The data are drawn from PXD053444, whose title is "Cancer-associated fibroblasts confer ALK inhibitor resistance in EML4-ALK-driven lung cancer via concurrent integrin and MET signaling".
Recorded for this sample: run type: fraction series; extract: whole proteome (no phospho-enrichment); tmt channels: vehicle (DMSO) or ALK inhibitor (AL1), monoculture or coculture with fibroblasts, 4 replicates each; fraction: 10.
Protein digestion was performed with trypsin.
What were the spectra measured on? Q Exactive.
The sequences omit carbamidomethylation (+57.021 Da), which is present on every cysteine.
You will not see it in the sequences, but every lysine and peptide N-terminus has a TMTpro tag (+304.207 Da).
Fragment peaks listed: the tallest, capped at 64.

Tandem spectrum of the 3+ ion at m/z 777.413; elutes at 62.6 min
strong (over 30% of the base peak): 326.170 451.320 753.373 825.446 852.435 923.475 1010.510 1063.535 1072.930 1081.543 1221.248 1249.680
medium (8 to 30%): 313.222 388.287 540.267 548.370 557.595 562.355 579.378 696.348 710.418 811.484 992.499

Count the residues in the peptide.
It has 16 residues.

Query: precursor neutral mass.
2329.217 Da. Working: subtract the proton mass 1.00728 from the m/z, then multiply by 3.

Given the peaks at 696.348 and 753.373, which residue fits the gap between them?
Here the gap is 57.025, a match for glycine (G) with its residue mass of 57.021.

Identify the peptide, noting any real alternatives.
FDEGVASAPEVVDMQK
Posterior probability: 99%
Competing matches: none in contention

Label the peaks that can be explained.
ion	m/z
b4	753.373
y8	1249.680
y1	451.320
y4	825.446
b8	1081.543
b8-18	1063.535
b5	852.435
b6	923.475
PEV internal	326.170
b7	1010.510
y3	710.418
b7-18	992.499
y2	579.378
b3	696.348
PEVVD internal	540.267
y2-17	562.355

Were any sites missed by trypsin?
No site was missed.